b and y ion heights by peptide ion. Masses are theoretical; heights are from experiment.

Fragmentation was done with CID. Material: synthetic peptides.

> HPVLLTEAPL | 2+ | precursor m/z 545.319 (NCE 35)
958.5356=1% (b9)
952.5714=1% (y9)
861.4828=100% (b8)
855.5186=1% (y8)
790.4457=10% (b7)
756.4502=1% (y7)
661.4032=6% (b6)
643.3661=2% (y6)
560.3555=6% (b5)
530.2820=5% (y5)
479.7715=16% (b9 2+)
447.2714=1% (b4)
431.2451=6% (b8 2+)
429.2344=2% (y4)
395.7265=1% (b7 2+)
334.1874=1% (b3)
331.2052=1% (b6 2+)
300.1918=7% (y3)
235.1190=1% (b2)
229.1547=62% (y2)

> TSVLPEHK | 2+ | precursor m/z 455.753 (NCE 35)
809.4516=3% (y7)
764.3937=8% (b7)
722.4196=47% (y6)
627.3348=3% (b6)
623.3511=57% (y5)
510.2671=100% (y4)
498.2922=1% (b5)
413.2143=2% (y3)
405.2294=15% (y7 2+)
401.2395=18% (b4)
361.7134=28% (y6 2+)
312.1792=2% (y5 2+)
288.1554=27% (b3)
284.1717=9% (y2)
255.6372=1% (y4 2+)
189.0870=14% (b2)
147.1128=2% (y1)

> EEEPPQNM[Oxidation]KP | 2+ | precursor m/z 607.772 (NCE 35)
1099.4724=4% (b9)
971.3775=1% (b8)
956.4506=2% (y8)
827.4080=36% (y7)
824.3421=1% (b7)
730.3552=8% (y6)
710.2991=4% (b6)
633.3025=2% (y5)
582.2406=1% (b5)
550.2399=5% (b9 2+)
543.2502=1% (y9 2+)
505.2439=13% (y4)
485.1878=1% (b4)
478.7289=7% (y8 2+)
414.2076=100% (y7 2+)
391.2010=3% (y3)
388.1351=11% (b3)
365.6812=2% (y6 2+)
259.0925=2% (b2)
244.1656=3% (y2)

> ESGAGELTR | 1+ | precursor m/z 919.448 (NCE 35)
790.4053=100% (y8)
745.3363=2% (b8)
703.3734=13% (y7)
646.3519=4% (y6)
644.2886=2% (b7)
575.3148=3% (y5)
531.2045=2% (b6)
518.2933=2% (y4)
402.1619=1% (b5)
389.2507=20% (y3)
345.1405=1% (b4)
276.1666=1% (y2)
274.1034=1% (b3)

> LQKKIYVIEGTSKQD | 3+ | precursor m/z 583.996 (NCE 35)
1380.7369=1% (y12)
1273.7515=1% (b11)
1252.6420=1% (y11)
1172.7037=1% (b10)
1139.5579=1% (y10)
1115.6823=2% (b9)
986.6397=10% (b8)
976.4946=1% (y9)
877.4261=14% (y8)
873.5557=22% (b7)
818.9489=2% (y14 2+)
808.9722=27% (b14 2+)
774.4872=7% (b6)
764.3421=49% (y7)
754.9196=39% (y13 2+)
744.9429=100% (b13 2+)
690.8721=5% (y12 2+)
680.8954=11% (b12 2+)
637.3793=16% (b11 2+)
635.2995=77% (y6)
611.4239=5% (b5)
578.2780=10% (y5)
570.2826=3% (y10 2+)
558.3448=62% (b9 2+)
498.3398=4% (b4)
493.8235=57% (b8 2+)
488.7509=3% (y9 2+)
477.2303=12% (y4)
439.2167=9% (y8 2+)
437.2815=20% (b7 2+)
390.1983=7% (y3)
387.7473=2% (b6 2+)
382.6747=2% (y7 2+)
370.2449=2% (b3)
318.1534=1% (y6 2+)
306.2156=1% (b5 2+)
289.6426=1% (y5 2+)
262.1034=6% (y2)
242.1499=15% (b2)
239.1188=1% (y4 2+)

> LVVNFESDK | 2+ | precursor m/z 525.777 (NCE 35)
937.4625=3% (y8)
904.4411=4% (b8)
838.3941=100% (y7)
789.4141=1% (b7)
739.3257=19% (y6)
702.3821=4% (b6)
625.2828=8% (y5)
573.3395=4% (b5)
478.2144=6% (y4)
469.2349=10% (y8 2+)
426.2711=9% (b4)
419.7007=9% (y7 2+)
370.1665=1% (y6 2+)
349.1718=4% (y3)
313.1450=1% (y5 2+)
312.2282=6% (b3)
262.1397=2% (y2)
213.1598=22% (b2)